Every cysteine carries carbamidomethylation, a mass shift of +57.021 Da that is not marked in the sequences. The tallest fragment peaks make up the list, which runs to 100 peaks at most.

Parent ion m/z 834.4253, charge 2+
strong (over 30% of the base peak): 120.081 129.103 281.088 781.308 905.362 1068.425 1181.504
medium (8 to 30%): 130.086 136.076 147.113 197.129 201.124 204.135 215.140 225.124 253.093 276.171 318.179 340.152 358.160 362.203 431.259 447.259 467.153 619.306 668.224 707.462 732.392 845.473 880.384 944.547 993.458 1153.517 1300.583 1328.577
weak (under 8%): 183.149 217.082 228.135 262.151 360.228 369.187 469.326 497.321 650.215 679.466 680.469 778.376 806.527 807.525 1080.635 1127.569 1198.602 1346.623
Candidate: (+27.99)-DHADSNIVIMLIGNK (85%); alternatively other (15%)
Chemical formula: C71H118N20O24S
Calculated monoisotopic mass: 1666.8349 Da
Share of listed intensity explained: 39%
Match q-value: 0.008
Residues the ladder does not order: D1-H2, A3-D4, S5-N6, M10-L11, G13-N14
Fragment matches: 129.103 -> y1-H2O, 130.086 -> y1-NH3, 147.113 -> y1, 253.093 -> a2, 281.088 -> b2, 318.179 -> y3, 431.259 -> y4, 467.153 -> b4, 619.306 -> b11 2+, 650.215 -> b6-H2O, 668.224 -> b6, 781.308 -> b7, 880.384 -> b8, 993.458 -> b9

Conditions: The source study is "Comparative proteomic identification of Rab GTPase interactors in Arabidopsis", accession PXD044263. Species sampled: Arabidopsis thaliana. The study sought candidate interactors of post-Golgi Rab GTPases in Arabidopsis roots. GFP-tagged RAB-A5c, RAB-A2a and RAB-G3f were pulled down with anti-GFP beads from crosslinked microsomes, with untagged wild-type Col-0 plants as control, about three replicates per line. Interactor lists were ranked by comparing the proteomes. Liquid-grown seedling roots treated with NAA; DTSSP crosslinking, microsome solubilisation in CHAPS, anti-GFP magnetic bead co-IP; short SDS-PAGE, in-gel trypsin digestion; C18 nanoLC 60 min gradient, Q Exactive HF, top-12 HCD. The sample: strain: Col-0; material: roots; treatment: naphthyl acetic acid; dose: 5 µM; time: 3 days after treatment (17 days growth); medium: 0.3x Murashige and Skoog, 1% sucrose, liquid; extract: anti-GFP co-immunoprecipitation of crosslinked microsomes. Enzyme: trypsin.